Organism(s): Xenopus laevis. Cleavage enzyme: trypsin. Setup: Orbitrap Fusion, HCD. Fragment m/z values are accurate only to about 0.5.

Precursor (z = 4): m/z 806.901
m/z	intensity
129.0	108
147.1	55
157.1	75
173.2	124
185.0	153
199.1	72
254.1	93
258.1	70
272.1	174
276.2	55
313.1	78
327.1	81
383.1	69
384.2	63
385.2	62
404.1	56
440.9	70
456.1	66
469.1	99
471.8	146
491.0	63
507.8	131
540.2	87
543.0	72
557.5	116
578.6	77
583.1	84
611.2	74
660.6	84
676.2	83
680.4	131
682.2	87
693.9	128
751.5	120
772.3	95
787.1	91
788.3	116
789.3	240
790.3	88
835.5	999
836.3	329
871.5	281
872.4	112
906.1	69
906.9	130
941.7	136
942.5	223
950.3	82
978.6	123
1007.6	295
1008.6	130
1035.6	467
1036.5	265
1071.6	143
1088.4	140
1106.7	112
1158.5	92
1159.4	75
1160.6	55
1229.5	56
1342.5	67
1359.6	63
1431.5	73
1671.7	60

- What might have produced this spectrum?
  #1 LASMPSGGAVAAAAGGGSAAPAAGGSAAPAEEKKEEK | 99%

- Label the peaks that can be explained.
  129.0,y1-H2O
147.1,y1
157.1,a2
185.0,b2
254.1,b3-H2O
258.1,y2-H2O
272.1,b3
276.2,y2
471.8,b11++
751.5,y15++
772.3,b9
787.1,y16++
835.5,y17++
906.9,y19++
941.7,y33+++ or y20-NH3++
942.5,b11
950.3,y20++
978.6,y21++
1035.6,y23++
1106.7,y25++
1158.5,y10
1159.4,y10 iso1
1229.5,y11

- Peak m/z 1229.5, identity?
  m/z 1229.5 is assigned as y11, that is, the last 11 residues (AAPAEEKKEEK), charge 1+.

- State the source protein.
  Large ribosomal subunit protein P2 (rplp2.S, Q6GQC6), residues 62 to 98.